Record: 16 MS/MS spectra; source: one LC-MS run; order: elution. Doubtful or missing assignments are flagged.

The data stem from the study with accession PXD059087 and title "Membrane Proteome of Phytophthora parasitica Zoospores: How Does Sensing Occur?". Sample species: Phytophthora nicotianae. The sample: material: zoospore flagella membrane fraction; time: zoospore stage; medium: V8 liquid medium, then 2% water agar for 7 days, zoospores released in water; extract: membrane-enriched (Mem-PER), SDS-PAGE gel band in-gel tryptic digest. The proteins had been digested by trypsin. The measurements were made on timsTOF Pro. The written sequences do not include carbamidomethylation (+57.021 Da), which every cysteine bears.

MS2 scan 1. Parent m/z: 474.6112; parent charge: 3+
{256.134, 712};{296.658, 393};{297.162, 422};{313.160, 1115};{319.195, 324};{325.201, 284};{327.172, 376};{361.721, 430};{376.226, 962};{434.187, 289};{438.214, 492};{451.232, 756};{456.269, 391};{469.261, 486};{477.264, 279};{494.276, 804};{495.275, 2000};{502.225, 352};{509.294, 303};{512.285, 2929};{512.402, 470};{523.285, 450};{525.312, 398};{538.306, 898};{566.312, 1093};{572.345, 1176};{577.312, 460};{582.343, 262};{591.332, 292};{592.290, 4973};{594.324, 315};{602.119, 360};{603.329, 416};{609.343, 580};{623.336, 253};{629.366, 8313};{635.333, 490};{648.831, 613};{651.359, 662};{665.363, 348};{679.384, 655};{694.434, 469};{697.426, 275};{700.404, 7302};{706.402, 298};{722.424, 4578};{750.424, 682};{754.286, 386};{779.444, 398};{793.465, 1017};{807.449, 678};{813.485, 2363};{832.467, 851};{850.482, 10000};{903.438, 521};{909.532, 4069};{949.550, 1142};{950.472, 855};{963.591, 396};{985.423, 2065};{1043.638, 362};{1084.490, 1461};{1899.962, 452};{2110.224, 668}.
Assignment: unidentified
Precursor neutral mass: 1420.812 Da

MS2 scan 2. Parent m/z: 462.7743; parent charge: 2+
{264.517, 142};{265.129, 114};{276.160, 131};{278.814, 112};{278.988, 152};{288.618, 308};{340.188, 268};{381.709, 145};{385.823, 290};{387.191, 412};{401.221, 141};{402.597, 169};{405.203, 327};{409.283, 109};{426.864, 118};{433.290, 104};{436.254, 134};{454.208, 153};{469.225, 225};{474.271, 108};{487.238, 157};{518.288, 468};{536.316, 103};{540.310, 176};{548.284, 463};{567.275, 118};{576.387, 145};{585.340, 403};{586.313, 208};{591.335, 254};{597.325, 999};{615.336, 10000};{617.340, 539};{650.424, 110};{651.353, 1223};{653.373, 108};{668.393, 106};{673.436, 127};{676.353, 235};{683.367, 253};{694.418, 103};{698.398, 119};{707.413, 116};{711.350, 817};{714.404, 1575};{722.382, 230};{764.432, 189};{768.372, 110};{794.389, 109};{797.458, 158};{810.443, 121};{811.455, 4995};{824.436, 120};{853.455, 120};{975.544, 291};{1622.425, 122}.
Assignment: LPVPIEEK
Est. probability: 98%
Competing matches: none found
Mods: none; Precursor neutral mass: 923.534 Da
Interpreted peaks:
y(2)	276.16
y(3)	405.20
y(4)	518.29
y(5)	615.34
y(6)	714.40
y(7)	811.46
y(3)-H2O	387.19
y(5)-H2O	597.33
PIE internal	340.19

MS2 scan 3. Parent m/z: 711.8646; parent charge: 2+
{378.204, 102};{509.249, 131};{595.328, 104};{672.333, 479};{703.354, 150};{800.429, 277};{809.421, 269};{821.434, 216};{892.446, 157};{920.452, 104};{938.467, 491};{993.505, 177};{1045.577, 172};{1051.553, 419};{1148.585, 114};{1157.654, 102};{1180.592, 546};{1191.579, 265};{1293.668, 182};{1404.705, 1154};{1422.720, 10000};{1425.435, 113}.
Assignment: ELEIEVDRYEK
Est. probability: 90%
Competing matches: none found
Mods: none; Precursor neutral mass: 1421.715 Da
Interpreted peaks:
y(4)	595.33
y(6)	809.42
y(7)	938.47
y(8)	1051.55
y(9)	1180.59
y(10)	1293.67
y(7)-H2O	920.45
precursor-NH3 2+	703.35
precursor	1422.72

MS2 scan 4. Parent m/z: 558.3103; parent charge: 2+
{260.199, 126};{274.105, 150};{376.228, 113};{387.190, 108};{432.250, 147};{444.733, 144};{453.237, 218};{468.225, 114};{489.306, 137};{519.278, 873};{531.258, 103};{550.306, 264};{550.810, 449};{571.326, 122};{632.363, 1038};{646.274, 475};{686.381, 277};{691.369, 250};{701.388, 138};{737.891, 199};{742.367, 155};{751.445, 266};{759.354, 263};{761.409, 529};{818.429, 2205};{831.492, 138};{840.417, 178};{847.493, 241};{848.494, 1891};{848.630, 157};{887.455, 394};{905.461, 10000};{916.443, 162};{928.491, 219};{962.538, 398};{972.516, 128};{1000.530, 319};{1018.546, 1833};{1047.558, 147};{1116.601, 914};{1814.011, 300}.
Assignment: no peptide assigned
Precursor neutral mass: 1114.606 Da

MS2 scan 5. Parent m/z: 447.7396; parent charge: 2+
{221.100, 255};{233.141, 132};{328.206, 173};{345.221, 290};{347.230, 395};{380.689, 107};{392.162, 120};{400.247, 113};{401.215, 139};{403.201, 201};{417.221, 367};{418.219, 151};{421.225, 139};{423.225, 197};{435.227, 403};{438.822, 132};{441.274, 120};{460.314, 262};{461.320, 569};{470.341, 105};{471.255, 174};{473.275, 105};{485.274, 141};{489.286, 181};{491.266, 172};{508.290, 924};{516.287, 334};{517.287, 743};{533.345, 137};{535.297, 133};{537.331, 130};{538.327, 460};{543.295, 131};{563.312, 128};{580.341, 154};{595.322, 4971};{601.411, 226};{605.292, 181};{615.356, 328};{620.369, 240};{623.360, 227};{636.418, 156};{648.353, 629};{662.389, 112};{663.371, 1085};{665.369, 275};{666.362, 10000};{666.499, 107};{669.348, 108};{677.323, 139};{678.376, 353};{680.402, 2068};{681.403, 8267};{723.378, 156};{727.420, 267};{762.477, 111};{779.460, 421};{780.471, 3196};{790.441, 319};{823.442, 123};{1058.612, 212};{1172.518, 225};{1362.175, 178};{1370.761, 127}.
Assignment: DLASYGIR
Est. probability: 70%
Competing matches: none found
Precursor neutral mass: 893.465 Da
Interpreted peaks:
y(3)	345.22
y(4)	508.29
y(5)	595.32
y(6)	666.36
y(4)-NH3	491.27
y(6)-H2O	648.35
LASY internal	435.23

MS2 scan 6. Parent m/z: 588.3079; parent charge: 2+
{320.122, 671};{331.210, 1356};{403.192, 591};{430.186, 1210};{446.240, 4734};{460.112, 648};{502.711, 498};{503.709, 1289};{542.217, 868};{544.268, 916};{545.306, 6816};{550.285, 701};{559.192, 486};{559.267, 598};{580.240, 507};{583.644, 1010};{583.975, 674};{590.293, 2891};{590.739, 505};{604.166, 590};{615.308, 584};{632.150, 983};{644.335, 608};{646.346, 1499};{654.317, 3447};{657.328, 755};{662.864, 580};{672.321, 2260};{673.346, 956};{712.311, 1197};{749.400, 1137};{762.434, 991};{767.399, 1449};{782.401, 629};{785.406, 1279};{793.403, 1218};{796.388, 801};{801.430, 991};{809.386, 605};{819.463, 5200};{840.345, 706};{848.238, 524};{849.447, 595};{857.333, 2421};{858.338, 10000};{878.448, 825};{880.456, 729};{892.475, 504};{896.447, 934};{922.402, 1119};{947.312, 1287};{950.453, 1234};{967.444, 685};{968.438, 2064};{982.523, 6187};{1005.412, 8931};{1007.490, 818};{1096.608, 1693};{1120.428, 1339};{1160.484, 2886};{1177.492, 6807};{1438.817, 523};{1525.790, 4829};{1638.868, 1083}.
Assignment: no peptide assigned
Precursor neutral mass: 1174.601 Da

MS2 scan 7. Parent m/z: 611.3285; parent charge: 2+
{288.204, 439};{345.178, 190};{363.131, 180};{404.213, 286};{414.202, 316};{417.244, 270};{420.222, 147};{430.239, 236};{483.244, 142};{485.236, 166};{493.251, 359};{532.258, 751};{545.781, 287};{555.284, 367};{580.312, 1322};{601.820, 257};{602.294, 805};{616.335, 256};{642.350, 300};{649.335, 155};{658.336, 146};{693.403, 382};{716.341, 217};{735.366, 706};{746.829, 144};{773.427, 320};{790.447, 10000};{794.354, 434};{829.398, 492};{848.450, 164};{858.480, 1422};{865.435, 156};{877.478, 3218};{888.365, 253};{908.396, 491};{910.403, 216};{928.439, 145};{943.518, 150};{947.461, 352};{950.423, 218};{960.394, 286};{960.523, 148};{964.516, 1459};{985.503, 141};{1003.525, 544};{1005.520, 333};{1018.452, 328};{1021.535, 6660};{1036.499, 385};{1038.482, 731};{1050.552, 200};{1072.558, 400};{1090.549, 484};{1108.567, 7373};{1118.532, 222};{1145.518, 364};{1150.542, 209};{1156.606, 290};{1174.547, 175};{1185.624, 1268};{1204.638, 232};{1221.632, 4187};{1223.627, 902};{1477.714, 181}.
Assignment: unassigned
Precursor neutral mass: 1220.642 Da

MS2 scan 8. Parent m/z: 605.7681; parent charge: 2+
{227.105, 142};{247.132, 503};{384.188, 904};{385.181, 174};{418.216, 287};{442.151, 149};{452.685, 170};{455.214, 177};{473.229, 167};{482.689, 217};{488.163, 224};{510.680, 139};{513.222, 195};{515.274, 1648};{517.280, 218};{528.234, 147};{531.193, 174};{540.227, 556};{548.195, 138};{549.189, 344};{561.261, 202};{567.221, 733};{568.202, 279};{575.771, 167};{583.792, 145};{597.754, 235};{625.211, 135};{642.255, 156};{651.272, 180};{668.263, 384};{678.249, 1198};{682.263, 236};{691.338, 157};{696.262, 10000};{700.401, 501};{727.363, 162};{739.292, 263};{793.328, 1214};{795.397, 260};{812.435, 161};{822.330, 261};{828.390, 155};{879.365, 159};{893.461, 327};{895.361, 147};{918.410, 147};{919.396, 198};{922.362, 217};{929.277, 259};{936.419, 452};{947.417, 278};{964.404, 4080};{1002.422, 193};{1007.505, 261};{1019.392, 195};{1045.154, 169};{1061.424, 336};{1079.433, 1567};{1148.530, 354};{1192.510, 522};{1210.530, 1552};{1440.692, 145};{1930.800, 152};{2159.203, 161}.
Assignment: unidentified
Precursor neutral mass: 1209.522 Da

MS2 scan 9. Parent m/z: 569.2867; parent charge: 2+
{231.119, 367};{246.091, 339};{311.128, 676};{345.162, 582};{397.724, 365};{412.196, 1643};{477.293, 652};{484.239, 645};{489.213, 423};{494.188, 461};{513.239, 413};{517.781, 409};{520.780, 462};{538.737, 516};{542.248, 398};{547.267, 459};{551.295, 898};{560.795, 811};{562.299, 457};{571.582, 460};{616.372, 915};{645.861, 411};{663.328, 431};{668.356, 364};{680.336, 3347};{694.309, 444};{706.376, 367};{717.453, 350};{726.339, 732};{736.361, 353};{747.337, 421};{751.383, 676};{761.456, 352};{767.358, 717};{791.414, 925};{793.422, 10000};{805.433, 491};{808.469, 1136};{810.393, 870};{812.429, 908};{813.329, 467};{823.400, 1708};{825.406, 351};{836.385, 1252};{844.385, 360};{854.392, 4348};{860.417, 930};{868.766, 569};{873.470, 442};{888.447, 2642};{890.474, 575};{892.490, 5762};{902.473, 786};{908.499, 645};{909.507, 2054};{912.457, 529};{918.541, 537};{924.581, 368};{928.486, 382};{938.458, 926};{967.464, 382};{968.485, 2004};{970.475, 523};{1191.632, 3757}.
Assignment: NMVIEFQTR
Est. probability: 45%
Competing matches: none found
Precursor neutral mass: 1136.559 Da
Interpreted peaks:
y(4)	551.30
y(5)	680.34
y(6)	793.42
y(7)	892.49
b(2)	246.09
b(3)	345.16

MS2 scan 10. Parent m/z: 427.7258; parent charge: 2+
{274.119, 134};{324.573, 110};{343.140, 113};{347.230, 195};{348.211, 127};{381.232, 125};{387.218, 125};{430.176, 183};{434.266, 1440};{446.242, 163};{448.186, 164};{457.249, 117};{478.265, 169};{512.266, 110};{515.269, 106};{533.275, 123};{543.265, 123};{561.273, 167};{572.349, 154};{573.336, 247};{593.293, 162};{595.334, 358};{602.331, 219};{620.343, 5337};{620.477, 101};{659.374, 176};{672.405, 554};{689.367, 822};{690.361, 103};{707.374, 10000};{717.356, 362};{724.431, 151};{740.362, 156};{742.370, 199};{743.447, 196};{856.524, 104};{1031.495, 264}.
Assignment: FSWSSLK
Est. probability: 85%
Competing matches: none found
Mods: none; Precursor neutral mass: 853.437 Da
Interpreted peaks:
y(3)	347.23
y(4)	434.27
y(5)	620.34
y(6)	707.37
y(5)-H2O	602.33
y(6)-H2O	689.37
SW internal	274.12
SWSS internal	448.19

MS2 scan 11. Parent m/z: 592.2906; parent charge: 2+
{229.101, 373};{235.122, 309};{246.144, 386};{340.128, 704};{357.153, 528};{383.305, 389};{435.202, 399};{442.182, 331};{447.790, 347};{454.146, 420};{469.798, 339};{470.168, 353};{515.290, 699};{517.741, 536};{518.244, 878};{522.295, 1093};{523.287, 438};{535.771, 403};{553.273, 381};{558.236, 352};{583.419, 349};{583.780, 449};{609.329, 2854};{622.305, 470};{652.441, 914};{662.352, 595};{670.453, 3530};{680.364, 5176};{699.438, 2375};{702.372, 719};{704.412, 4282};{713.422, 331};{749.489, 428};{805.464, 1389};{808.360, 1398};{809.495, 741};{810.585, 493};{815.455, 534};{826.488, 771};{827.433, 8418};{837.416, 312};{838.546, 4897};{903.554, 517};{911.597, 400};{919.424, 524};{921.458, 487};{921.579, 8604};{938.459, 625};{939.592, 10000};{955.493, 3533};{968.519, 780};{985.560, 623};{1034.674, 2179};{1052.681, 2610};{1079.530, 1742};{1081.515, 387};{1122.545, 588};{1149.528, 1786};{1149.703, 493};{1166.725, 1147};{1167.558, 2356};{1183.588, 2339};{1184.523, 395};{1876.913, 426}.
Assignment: no peptide assigned
Precursor neutral mass: 1182.567 Da

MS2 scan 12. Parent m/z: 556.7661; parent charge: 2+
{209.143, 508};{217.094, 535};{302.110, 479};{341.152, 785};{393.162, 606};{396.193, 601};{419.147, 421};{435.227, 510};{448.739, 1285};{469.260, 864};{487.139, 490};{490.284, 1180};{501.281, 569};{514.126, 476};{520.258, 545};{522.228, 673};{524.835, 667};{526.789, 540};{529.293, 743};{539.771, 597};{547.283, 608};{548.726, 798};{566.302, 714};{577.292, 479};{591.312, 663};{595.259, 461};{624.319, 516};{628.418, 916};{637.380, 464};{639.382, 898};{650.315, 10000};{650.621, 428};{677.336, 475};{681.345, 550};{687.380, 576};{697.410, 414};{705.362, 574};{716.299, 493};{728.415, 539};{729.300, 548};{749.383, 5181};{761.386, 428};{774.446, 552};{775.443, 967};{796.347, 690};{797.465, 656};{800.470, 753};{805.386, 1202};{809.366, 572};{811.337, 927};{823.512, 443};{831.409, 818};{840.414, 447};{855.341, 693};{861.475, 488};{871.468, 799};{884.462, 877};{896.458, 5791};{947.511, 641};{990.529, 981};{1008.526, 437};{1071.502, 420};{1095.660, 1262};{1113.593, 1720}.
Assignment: SEFVCAMIR
Est. probability: 80%
Competing matches: none found
Precursor neutral mass: 1111.518 Da
Interpreted peaks:
y(4)	490.28
y(5)	650.32
y(6)	749.38
y(7)	896.46

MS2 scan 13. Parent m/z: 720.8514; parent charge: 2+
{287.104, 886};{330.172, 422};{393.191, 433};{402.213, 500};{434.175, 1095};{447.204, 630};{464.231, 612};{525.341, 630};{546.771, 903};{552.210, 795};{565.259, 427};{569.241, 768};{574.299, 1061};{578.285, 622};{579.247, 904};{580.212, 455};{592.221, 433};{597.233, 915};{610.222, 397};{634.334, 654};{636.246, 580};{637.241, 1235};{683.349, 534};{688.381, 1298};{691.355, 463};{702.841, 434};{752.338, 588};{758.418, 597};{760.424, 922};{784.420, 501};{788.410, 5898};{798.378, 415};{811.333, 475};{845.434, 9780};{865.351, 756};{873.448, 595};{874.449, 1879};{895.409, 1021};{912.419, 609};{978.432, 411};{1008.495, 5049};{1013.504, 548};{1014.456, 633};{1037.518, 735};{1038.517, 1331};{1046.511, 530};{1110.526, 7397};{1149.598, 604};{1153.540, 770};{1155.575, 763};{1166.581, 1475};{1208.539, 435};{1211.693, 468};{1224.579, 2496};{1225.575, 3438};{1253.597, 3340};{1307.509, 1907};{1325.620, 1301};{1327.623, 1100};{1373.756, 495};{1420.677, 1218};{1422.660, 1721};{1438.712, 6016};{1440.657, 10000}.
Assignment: no confident match
Precursor neutral mass: 1439.688 Da
A peptide near this m/z would explain some peaks: NGDFYGPGGIASMR (2+, m/z 721.33): y(3) 393.19, y(4) 464.23, b(5) 597.23, y(6) 634.33, y(7) 691.36, y(8) 788.41, y(9) 845.43, b(9) 865.35, b(10) 978.43, y(10) 1008.50

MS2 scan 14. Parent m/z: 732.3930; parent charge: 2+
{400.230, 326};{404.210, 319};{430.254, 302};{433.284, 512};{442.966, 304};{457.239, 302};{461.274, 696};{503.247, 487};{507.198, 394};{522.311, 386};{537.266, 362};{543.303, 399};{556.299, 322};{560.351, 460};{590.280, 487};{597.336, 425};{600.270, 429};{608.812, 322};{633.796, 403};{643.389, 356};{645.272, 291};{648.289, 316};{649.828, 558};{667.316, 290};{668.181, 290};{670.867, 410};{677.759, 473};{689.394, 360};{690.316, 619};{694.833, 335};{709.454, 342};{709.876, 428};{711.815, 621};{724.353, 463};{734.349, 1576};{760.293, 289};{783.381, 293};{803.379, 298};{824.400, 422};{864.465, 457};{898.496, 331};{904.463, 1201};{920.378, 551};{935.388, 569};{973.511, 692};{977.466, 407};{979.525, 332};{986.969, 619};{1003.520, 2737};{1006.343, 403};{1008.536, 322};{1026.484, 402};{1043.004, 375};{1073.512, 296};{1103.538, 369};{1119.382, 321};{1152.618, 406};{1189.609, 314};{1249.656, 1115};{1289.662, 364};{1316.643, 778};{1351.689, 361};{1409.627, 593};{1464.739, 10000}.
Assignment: LTFVVTVNGEEQK
Est. probability: 80%
Competing matches: none found
Precursor neutral mass: 1462.771 Da
Interpreted peaks:
y(3)	404.21
y(5)	590.28
y(7)	803.38
y(9)	1003.52
y(11)	1249.66
b(4)	461.27
b(5)	560.35
b(11)	1189.61
b(6)-H2O	643.39
a(4)	433.28

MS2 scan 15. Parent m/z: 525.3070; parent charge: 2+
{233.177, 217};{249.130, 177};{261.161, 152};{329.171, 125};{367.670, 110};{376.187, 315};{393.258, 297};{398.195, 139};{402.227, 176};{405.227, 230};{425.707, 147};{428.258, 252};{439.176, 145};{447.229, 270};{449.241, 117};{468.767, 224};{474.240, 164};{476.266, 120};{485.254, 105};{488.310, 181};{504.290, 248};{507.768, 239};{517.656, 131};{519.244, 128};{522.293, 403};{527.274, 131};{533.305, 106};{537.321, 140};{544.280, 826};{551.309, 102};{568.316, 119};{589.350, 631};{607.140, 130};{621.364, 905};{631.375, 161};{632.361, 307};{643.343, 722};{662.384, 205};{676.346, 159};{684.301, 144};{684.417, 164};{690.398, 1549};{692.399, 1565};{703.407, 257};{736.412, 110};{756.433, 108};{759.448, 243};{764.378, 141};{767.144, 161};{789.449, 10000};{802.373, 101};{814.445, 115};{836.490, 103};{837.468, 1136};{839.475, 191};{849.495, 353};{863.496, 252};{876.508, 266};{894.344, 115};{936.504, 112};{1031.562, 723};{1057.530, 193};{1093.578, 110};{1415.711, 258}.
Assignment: LFPAVEFVK
Est. probability: 85%
Competing matches: none found
Mods: none; Precursor neutral mass: 1048.599 Da
Interpreted peaks:
y(4)	522.29
y(5)	621.36
y(6)	692.40
y(7)	789.45
y(8)	936.50
y(8) 2+	468.77
b(2)	261.16
y(4)-H2O	504.29
VEF internal	376.19
PAVEF internal	544.28
PAVEFV internal	643.34

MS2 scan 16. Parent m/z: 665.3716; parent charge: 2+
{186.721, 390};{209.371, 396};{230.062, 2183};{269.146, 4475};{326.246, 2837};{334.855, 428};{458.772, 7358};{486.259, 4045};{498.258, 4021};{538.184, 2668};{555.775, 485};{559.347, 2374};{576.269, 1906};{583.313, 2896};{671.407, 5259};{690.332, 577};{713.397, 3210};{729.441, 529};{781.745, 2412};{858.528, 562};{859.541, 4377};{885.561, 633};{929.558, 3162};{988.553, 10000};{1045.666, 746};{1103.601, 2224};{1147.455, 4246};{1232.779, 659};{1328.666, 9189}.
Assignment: no reliable match
Precursor neutral mass: 1328.729 Da